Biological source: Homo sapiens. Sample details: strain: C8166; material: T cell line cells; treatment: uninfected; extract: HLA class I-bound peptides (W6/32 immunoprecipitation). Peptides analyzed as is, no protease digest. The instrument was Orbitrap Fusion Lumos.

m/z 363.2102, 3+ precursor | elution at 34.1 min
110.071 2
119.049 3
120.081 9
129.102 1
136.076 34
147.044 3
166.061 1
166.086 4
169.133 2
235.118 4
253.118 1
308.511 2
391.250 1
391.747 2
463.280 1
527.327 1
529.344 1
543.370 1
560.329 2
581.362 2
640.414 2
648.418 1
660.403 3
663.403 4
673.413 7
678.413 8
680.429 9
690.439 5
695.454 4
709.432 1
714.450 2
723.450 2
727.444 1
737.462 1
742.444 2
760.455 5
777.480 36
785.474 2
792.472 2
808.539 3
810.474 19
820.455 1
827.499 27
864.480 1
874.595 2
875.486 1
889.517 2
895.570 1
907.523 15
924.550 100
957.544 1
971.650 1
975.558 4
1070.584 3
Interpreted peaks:
  166.086 y1
  690.439 y5
  827.499 y6
  924.550 y7
  560.329 y4-NH3
  673.413 y5-NH3
  810.474 y6-NH3
  907.523 y7-NH3
  235.118 int PH
  660.403 int PHLRR
  110.071 immonium H
  120.081 immonium F
  136.076 immonium Y
Candidate peptides:
1. YPHLRRVF	99%
Mods: none
Molecular formula: C52H78N16O10
Calculated monoisotopic mass: 1086.6087 Da
Precursor error: +0.1 ppm
Explained intensity: 65%
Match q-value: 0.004
From protein: Annexin A6 (ANXA6, P08133)
Position in protein: 556-563
Taxon: Homo sapiens
Observed mass: 1086.609 Da
Order taken from the database: L4-V7